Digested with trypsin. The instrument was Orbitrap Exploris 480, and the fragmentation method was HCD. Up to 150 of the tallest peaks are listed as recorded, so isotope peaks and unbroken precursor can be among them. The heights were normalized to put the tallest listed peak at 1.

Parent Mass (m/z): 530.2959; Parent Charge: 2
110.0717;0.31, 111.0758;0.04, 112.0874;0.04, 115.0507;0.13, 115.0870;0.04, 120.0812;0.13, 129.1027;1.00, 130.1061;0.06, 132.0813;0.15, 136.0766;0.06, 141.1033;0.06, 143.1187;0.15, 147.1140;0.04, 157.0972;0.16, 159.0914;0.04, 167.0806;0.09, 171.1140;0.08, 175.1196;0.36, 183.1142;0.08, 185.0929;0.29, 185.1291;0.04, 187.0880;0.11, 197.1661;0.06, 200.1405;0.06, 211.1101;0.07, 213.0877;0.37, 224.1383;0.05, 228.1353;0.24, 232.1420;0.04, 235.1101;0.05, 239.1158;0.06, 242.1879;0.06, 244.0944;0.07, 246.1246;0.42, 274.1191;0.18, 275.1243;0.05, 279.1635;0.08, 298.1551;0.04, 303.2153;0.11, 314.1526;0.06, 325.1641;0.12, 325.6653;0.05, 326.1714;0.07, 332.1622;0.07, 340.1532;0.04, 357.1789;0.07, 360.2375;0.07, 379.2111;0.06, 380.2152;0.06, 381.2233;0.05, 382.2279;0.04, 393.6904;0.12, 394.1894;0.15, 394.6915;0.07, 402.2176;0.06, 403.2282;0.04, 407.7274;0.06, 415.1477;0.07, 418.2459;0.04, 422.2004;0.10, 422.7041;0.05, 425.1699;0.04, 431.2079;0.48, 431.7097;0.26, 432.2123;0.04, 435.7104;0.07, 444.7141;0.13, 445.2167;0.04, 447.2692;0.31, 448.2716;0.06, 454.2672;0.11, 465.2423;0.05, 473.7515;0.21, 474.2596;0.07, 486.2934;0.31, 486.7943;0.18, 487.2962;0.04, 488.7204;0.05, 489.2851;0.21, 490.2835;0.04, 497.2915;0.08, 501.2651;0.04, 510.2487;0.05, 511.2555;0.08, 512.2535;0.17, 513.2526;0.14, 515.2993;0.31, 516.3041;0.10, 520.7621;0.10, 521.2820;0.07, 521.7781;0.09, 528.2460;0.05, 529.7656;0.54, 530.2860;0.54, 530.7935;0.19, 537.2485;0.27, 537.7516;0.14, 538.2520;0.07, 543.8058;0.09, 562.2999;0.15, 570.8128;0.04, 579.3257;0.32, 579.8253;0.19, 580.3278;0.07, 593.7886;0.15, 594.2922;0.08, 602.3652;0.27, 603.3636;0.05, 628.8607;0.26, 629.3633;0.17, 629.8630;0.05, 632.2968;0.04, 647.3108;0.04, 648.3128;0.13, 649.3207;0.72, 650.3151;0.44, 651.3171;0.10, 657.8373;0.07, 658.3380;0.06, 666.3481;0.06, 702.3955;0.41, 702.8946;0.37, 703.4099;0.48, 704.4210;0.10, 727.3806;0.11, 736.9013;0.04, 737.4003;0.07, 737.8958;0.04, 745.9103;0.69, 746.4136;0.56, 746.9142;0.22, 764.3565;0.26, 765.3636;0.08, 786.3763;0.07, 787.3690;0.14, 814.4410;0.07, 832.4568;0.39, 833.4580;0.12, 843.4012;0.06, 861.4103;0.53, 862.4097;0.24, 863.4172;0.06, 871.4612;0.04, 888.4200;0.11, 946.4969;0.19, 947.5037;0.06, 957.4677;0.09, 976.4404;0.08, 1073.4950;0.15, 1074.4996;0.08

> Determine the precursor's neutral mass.
That works out to 1058.577 Da: (m/z − 1.00728) × 2.

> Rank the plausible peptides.
1) LNETLADRK (0.99)

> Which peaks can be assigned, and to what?
112.0874,imm. R-NH3
129.1027,y1-H2O
130.1061,y1-H2O iso1
147.1140,y1
200.1405,a2
211.1101,b2-NH3
228.1353,b2
303.2153,y2
340.1532,b3-NH3
357.1789,b3
407.7274,y7-H2O²⁺
418.2459,y3
465.2423,y8-NH3²⁺
473.7515,y8²⁺
489.2851,y4
490.2835,y4 iso1
521.7781,parent-NH3²⁺
602.3652,y5
603.3636,y5 iso1
703.4099,y6
814.4410,y7-H2O
832.4568,y7
833.4580,y7 iso1
946.4969,y8
947.5037,y8 iso1

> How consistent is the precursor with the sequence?
From the calculated m/z, 530.2933, an error of +4.9 ppm follows.

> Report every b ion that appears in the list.
b2 and b3.

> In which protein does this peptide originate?
Translation initiation factor IF-2 (infB, A0A1M6B4N7, Desulfofundulus thermosubterraneus), residues 234 to 242.

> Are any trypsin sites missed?
It contains 1, located after R8.